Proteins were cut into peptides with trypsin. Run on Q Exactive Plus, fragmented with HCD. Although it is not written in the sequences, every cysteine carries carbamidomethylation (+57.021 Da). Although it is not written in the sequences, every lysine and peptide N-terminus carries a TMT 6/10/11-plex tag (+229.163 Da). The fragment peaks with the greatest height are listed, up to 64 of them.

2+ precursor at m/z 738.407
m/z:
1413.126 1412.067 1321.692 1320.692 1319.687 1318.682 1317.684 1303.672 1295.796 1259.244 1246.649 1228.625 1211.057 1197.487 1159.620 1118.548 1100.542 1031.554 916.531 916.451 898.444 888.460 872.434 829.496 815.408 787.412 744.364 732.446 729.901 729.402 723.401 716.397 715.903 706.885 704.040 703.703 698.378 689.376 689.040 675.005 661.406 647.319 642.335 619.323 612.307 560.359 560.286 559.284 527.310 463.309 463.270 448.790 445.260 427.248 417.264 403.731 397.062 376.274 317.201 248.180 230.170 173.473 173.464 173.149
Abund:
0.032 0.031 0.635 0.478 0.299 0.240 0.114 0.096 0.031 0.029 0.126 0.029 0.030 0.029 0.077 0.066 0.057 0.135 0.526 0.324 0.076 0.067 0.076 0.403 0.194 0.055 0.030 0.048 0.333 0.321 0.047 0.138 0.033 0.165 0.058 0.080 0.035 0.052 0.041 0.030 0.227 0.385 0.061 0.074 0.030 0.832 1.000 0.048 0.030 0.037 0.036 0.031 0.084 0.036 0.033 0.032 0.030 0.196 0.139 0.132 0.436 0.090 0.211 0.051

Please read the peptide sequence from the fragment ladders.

Charge 2+ and m/z 738.407 put the neutral mass of the precursor at 1474.799 Da.

y series read C-terminus first; origin at water plus a proton (19.018):
y1 376.274: +357.256 = K(+229.16)
y2 463.309: +87.035 = S
y3 560.359: +97.050 = P
y4 661.406: +101.047 = T
y5 732.446: +71.040 = A
y6 829.496: +97.050 = P
y7 916.531: +87.035 = S
y8 1031.554: +115.023 = D
y9 1159.620: +128.066 = Q
Subtracting the last y ion from MH+: 316.19 = S with the terminal +229.16

b ladder as read from the N-terminus, with a proton (1.007) as the base:
b1 317.201: +316.194 = S with the terminal +229.16
b2 445.260: +128.059 = Q
b3 560.286: +115.026 = D
b4 647.319: +87.033 = S
b5 744.364: +97.045 = P
b6 815.408: +71.044 = A
b7 916.451: +101.043 = T
b9 1100.542: +184.091 = a gap that could be P + S
From the final b ion to the whole peptide (MH+ minus water): 357.25 = K(+229.16)

Spectrum assigned to SQDSPATPSK (calc. 1474.803 Da).

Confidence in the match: 99%
Explained peaks: 376.274 y1+; 463.309 y2+; 560.359 y3+; 661.406 y4+; 732.446 y5+; 829.496 y6+; 916.531 y7+; 1031.554 y8+; 1159.620 y9+; 317.201 b1+; 445.260 b2+; 560.286 b3+; 647.319 b4+; 744.364 b5+; 815.408 b6+; 916.451 b7+; 1100.542 b9+; 427.248 b2-H2O+; 898.444 b7-H2O+; 417.264 a2+; 619.323 a4+; 787.412 a6+; 888.460 a7+; 729.402 parent-H2O++; 729.901 parent-NH3++; 230.170 cleaved tag